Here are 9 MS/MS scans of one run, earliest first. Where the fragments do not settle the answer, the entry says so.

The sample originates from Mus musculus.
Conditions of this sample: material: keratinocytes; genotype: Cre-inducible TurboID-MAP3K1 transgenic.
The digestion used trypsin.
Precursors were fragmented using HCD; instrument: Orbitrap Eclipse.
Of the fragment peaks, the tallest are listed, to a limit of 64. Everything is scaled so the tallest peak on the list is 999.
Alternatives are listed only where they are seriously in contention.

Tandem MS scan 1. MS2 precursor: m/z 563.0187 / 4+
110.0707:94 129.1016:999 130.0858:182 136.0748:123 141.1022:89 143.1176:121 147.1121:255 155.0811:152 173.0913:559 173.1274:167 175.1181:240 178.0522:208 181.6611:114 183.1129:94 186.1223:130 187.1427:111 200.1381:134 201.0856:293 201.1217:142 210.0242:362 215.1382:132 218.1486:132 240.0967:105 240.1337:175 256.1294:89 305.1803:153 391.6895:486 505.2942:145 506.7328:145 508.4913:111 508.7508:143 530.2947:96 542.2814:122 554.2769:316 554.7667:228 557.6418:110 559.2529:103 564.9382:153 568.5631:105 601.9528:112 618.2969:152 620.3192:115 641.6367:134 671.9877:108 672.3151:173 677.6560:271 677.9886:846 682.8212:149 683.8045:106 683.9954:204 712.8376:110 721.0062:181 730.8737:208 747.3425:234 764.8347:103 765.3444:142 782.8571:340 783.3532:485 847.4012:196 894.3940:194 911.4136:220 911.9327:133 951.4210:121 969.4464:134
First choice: AEQVEKAEEENRSEN(+0.98)SLSAK (95%)
Error: +0.1 ppm | Neutral mass: 2248.046 Da | Order taken from the database: A1-E2, Q3-V4, E10-E14, S16-L17
Fragment ions: 129.10 = y1-H2O+, 130.09 = y1-NH3+, 147.11 = y1+, 173.09 = a2+, 200.14 = y2-H2O+, 201.09 = b2+, 201.12 = y2-NH3+, 218.15 = y2+, 305.18 = y3+, 505.29 = y5+, 564.94 = y15+++, 618.30 = y11++, 620.32 = y6+, 682.82 = y12++, 747.34 = y13++, 782.86 = y14++, 783.35 = y14++ isotope, 911.41 = y16++

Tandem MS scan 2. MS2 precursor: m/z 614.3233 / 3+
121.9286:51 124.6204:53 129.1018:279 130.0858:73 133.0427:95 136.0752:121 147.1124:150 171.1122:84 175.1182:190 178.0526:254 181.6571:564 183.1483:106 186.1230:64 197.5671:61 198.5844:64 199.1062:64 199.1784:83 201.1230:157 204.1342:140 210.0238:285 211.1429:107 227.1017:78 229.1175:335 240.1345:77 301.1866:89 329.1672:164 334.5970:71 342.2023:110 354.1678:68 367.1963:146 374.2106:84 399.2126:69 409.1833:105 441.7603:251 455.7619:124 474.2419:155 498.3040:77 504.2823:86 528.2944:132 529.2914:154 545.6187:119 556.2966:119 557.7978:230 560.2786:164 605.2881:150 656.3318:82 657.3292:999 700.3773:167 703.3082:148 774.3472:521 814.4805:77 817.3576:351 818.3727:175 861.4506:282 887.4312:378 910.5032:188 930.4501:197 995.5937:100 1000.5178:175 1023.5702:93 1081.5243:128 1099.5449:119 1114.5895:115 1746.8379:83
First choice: KRQDTAPLLC(+57.02)PGEAQR via the M+1 peak (99%)
Neutral mass: 1839.948 Da (M+1 peak) | Order taken from the database: K1-D4, T5-A6, G12-E13, A14-Q15
Fragment ions: 133.04 = imm. C(cam), 175.12 = y1+, 329.17 = y6++, 374.21 = y3+, 399.21 = b7++, 409.18 = y7++, 455.76 = b8++, 528.29 = b4+, 560.28 = y5+, 657.33 = y6+, 700.38 = b6+, 817.36 = y7+, 910.50 = b8+, 930.45 = y8+

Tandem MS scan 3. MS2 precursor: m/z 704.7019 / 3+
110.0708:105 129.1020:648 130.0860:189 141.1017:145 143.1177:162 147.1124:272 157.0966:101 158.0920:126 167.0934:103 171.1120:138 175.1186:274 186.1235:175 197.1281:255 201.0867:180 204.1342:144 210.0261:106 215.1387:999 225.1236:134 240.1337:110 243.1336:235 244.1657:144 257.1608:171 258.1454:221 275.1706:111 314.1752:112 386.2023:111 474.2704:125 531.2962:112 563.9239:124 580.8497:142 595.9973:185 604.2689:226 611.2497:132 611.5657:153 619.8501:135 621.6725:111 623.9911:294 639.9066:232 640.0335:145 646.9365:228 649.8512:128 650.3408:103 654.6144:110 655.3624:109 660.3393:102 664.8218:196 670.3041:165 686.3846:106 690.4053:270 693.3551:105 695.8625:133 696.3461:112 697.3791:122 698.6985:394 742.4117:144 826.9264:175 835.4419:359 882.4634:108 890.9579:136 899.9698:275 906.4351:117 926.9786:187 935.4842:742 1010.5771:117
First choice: ELAEGEKRLPE(+57.02)ETVAQQK (15%); or ELAEGEKRLPEE(+57.02)TVAQQK (15%); or ELAEGEK(+57.02)RLPEETVAQQK (10%)
Neutral mass: 2111.084 Da
Fragment ions (top candidate): 129.10 = y1-H2O+, 130.09 = y1-NH3+, 147.11 = y1+, 215.14 = a2+, 225.12 = b2-H2O+, 243.13 = b2+, 257.16 = y2-H2O+, 258.15 = y2-NH3+, 275.17 = y2+, 386.20 = y3-NH3+, 474.27 = y4+, 623.99 = y16+++, 698.70 = precursor-H2O+++, 742.41 = y12++, 826.93 = y14-NH3++, 835.44 = y14++, 890.96 = y15-H2O++, 899.97 = y15++, 926.98 = y16-NH3++, 935.48 = y16++

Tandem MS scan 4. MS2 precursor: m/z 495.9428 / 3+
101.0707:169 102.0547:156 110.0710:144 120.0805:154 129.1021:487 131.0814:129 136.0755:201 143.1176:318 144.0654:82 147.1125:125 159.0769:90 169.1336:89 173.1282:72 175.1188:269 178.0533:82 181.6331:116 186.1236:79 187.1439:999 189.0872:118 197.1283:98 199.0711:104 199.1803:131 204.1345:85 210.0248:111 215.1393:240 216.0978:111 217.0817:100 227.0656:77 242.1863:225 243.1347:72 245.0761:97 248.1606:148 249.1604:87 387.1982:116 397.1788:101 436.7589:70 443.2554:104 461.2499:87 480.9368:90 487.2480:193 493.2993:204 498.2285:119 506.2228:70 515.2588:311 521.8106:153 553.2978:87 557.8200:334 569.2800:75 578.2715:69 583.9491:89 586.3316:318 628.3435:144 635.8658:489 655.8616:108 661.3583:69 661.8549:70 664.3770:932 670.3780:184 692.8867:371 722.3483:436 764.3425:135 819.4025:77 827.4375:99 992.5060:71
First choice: TGGVEAVKNE(+57.02)LRR (45%); or TGGVEAVK(+57.02)NELRR (20%); or TGGVE(+57.02)AVKNELRR (5%)
Neutral mass: 1484.807 Da
Fragment ions (top candidate): 102.05 = imm. E, 131.08 = a2+, 159.08 = b2+, 175.12 = y1+, 216.10 = b3+, 436.76 = y6++, 443.26 = y11+++, 521.81 = y8++, 586.33 = y9++, 635.87 = y10++, 655.86 = y11-NH3++, 664.38 = y11++, 692.89 = y12++

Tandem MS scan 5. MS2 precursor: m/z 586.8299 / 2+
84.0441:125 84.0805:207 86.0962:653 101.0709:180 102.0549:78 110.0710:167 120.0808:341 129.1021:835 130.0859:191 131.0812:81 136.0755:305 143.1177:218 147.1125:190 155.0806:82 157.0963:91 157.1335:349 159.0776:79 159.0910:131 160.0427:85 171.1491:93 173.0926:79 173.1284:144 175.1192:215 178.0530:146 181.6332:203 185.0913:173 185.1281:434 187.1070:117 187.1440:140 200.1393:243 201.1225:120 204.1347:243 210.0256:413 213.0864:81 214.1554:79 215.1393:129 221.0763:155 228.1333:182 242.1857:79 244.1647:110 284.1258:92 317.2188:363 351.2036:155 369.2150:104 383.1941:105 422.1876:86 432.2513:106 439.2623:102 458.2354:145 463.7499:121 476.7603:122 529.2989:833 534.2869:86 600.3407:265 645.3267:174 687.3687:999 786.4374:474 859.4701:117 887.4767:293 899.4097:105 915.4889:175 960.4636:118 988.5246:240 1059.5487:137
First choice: LATTVSAPD(+57.02)LK (55%)
Neutral mass: 1171.645 Da
Fragment ions: 84.08 = imm. K-NH3, 86.10 = imm. L/I, 129.10 = y1-H2O+, 130.09 = y1-NH3+, 147.11 = y1+, 157.13 = a2+, 185.13 = b2+, 242.19 = y2-H2O+, 369.22 = b4-H2O+, 383.19 = int PD(+57.02)L, 432.25 = y3+, 529.30 = y4+, 600.34 = y5+, 687.37 = y6+, 786.44 = y7+, 887.48 = y8+, 988.52 = y9+, 1059.55 = y10+

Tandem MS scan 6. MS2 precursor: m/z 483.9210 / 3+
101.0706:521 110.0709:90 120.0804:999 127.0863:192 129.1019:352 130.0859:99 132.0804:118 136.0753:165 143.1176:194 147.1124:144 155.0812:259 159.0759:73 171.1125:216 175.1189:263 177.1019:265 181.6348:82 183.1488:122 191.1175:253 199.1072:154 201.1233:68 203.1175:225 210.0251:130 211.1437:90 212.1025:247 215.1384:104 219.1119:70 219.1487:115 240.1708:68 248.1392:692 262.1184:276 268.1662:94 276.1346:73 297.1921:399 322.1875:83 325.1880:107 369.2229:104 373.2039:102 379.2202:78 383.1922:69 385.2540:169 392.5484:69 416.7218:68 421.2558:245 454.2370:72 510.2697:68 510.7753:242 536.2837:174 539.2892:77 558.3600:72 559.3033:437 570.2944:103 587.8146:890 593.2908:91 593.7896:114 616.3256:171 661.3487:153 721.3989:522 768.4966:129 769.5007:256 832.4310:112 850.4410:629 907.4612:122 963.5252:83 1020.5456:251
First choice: (+57.02)-AFGPGIEGKDVFR (70%)
Neutral mass: 1448.741 Da
Fragment ions: 101.07 = a1+, 120.08 = imm. F, 127.09 = int GP-CO, 143.12 = int GI-CO, 155.08 = int GP, 171.11 = int GI, 175.12 = y1+, 212.10 = int GPG, 248.14 = a2+, 268.17 = int PGI, 276.13 = b2+, 322.19 = y2+, 325.19 = int GPGI, 373.20 = y10+++, 416.72 = y7-H2O++, 421.26 = y3+, 510.78 = y9++, 536.28 = y4+, 559.30 = y10++, 587.81 = y11++, 661.35 = y12++, 721.40 = y6+, 832.43 = y7-H2O+, 850.44 = y7+, 963.53 = y8+, 1020.55 = y9+

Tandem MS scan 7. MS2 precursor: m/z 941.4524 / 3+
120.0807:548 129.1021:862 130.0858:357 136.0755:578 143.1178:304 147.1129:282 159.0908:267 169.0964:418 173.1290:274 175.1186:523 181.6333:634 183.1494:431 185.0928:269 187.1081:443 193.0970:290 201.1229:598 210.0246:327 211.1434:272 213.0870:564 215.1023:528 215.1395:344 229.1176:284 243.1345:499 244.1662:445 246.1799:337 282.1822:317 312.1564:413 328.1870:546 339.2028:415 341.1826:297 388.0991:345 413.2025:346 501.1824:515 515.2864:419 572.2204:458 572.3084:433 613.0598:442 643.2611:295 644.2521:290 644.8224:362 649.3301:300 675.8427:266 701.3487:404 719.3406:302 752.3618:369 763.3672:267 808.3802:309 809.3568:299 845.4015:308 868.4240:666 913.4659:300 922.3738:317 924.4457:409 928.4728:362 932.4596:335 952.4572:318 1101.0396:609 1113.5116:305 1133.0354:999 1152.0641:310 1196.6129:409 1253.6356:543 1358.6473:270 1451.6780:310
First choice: VDLETPSLDVHM(+15.99)ESPDINIEGPD(+57.02)VK (35%)
Neutral mass: 2821.335 Da
Fragment ions: 129.10 = y1-H2O+, 130.09 = y1-NH3+, 147.11 = y1+, 187.11 = a2+, 215.10 = b2+, 246.18 = y2+, 328.19 = b3+, 413.20 = int PSLD, 515.29 = y4+, 572.31 = y5+, 649.33 = int PSLDVH, 701.35 = y6+, 928.47 = y8+, 952.46 = b9-H2O+, 1101.04 = y20-CH4SO++, 1133.04 = y20++, 1253.64 = y11+

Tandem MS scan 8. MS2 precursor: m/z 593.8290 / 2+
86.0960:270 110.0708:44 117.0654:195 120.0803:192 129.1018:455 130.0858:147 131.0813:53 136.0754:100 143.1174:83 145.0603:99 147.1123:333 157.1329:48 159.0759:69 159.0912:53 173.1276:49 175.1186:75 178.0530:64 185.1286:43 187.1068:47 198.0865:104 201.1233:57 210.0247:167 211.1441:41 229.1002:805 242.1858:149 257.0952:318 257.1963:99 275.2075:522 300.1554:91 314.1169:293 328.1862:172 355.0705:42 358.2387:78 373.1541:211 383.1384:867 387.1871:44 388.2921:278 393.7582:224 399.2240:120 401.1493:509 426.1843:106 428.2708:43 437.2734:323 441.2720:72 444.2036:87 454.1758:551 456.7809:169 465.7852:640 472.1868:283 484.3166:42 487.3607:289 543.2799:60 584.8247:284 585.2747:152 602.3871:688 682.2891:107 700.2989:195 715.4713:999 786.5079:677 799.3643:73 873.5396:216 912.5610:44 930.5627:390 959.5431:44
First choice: C(+39.99)LGSALDVIKK (75%)
Neutral mass: 1185.643 Da
Fragment ions: 86.10 = imm. L/I, 117.07 = int GS-CO, 129.10 = y1-H2O+, 130.09 = y1-NH3+, 131.08 = int SA-CO, 145.06 = int GS, 147.11 = y1+, 157.13 = int AL-CO, 159.08 = int SA, 185.13 = int AL, 229.10 = a2+, 242.19 = int IK, 257.10 = b2+, 257.20 = y2-H2O+, 275.21 = y2+, 300.16 = int ALD, 314.12 = b3+, 328.19 = int LDV, 358.24 = y6++, 373.15 = a4+, 383.14 = b4-H2O+, 387.19 = int SALD, 388.29 = y3+, 393.76 = y7++, 399.22 = int ALDV, 401.15 = b4+, 428.27 = y8-H2O++, 437.27 = y8++, 441.27 = int LDVI, 454.18 = b5-H2O+, 456.78 = y9-H2O++, 465.79 = y9++, 472.19 = b5+, 487.36 = y4+, 584.82 = precursor-H2O++, 585.27 = b6+, 602.39 = y5+, 682.29 = b7-H2O+, 700.30 = b7+, 715.47 = y6+, 786.51 = y7+, 799.36 = b8+, 873.54 = y8+, 930.56 = y9+

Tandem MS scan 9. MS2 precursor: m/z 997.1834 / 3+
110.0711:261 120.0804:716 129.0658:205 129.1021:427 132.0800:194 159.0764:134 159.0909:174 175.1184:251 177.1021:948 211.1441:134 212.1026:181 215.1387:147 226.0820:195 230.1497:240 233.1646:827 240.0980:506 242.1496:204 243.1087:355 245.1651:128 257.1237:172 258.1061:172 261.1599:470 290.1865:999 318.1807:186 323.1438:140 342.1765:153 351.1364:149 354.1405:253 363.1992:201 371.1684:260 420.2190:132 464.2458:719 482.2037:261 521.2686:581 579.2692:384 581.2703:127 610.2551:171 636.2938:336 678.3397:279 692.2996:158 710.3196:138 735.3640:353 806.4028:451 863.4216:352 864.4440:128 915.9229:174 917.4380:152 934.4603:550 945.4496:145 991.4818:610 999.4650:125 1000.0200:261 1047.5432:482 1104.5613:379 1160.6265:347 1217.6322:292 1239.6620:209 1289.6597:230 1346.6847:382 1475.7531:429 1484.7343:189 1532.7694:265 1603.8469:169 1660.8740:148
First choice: FLE(+57.02)QQNQVLQTKWELLQQVDTSTR (40%); or (+57.02)-FLEQQNQVLQTKWELLQQVDTSTR (20%); or FLEQQNQVLQTKWE(+57.02)LLQQVDTSTR (5%)
Neutral mass: 2988.528 Da
Fragment ions (top candidate): 120.08 = imm. F, 159.09 = imm. W, 175.12 = y1+, 233.16 = a2+, 261.16 = b2+, 342.18 = int NQV, 363.20 = y3+, 371.17 = int QQN, 464.25 = y4+, 579.27 = y5+, 678.34 = y6+, 806.40 = y7+, 917.44 = y8-NH3+, 934.46 = y8+, 945.45 = b7+, 1047.54 = y9+, 1160.63 = y10+, 1289.66 = y11+, 1475.75 = y12+, 1603.85 = y13+